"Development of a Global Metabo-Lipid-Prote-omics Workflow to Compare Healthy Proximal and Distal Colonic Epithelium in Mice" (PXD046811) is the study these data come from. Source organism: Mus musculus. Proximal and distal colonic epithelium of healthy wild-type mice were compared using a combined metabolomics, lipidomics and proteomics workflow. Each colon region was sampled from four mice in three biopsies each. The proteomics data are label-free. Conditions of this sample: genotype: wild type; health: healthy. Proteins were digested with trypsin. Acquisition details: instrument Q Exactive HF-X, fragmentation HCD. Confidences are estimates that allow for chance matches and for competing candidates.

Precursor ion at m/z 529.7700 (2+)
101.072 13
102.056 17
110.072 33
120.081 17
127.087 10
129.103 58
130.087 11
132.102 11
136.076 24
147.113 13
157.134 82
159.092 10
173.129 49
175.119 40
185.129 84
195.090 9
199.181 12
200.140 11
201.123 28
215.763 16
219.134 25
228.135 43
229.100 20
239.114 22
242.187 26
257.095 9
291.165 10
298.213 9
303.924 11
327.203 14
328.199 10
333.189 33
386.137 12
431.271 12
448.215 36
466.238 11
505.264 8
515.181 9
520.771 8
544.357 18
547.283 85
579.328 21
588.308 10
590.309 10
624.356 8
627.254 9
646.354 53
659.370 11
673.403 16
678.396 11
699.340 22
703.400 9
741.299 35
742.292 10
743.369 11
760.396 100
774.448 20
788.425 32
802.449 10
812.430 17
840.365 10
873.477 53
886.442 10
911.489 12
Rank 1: C(+39.99)LEELQKR [40%]
Observed mass: 1057.525 Da
Marked peaks: y1+ at 175.12, a2+ at 229.10, y4+ at 544.36, immonium E at 102.06, y5+ at 673.40, immonium Q at 101.07, y3+ at 431.27, b3+ at 386.14, y5-H2O++ at 328.20, y6+ at 802.45, b2+ at 257.10, b4+ at 515.18, precursor-H2O++ at 520.77